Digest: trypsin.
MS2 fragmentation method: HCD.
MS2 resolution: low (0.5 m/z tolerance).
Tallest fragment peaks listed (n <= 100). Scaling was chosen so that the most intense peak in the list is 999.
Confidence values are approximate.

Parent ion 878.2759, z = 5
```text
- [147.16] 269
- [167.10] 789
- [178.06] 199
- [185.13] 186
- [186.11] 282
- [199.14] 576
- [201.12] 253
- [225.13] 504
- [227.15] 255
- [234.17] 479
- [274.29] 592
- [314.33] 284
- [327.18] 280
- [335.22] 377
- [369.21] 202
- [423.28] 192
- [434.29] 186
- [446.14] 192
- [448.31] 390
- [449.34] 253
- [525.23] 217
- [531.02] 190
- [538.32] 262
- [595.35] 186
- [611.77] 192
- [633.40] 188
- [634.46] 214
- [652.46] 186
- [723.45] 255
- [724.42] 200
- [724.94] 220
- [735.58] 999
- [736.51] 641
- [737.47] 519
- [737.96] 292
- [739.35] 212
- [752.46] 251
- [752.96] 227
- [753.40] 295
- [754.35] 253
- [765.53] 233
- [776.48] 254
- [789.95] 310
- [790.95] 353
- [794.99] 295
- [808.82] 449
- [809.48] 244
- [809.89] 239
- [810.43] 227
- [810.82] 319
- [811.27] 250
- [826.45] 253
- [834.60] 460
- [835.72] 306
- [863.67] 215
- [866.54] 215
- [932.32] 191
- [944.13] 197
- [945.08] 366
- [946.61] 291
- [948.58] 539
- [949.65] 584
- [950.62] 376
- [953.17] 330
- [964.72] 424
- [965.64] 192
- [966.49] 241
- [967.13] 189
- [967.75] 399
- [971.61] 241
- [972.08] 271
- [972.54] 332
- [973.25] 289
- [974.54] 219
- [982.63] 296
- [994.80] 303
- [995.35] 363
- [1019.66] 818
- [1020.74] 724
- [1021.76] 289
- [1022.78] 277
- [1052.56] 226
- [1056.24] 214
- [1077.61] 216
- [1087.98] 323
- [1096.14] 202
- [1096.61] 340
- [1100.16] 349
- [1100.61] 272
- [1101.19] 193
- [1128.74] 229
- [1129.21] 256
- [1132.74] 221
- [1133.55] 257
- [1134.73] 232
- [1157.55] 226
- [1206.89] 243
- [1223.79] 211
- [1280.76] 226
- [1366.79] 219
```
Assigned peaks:
- y1, 147.16
- y2, 234.17
- y3, 335.22
- y4, 448.31
- y5²⁺, 274.29
- y7, 735.58
- y8, 834.60
- y9, 948.58
- y10, 1019.66
- y11, 1132.74
- y23²⁺, 1223.79
- b2, 227.15
- b3, 314.33
- b5, 538.32
- b8, 863.67
- b9, 964.72
- b14²⁺, 808.82
- b17²⁺, 971.61
- b6-H2O, 633.40
- b9-H2O, 946.61
- a2, 199.14
- a4 or b8-H2O²⁺, 423.28
- y8 iso1, 835.72
- b9 iso1, 965.64
Hits:
1. LLSHSLLVTLAC[Carbamidomethyl]H[Carbamidomethyl]LPNDFTPAVHASLDKFLANVSTVLTSK | 30%
2. LLSHSLLVTLAC[Carbamidomethyl]HLPND[Carbamidomethyl]FTPAVHASLDKFLANVSTVLTSK | 20%
3. LLSHSLLVTLAC[Carbamidomethyl]HLPNDFTPAVH[Carbamidomethyl]ASLDKFLANVSTVLTSK | 10%
4. other | 40%
These differ only in where the modification sits.
Measured neutral mass: 4386.343 Da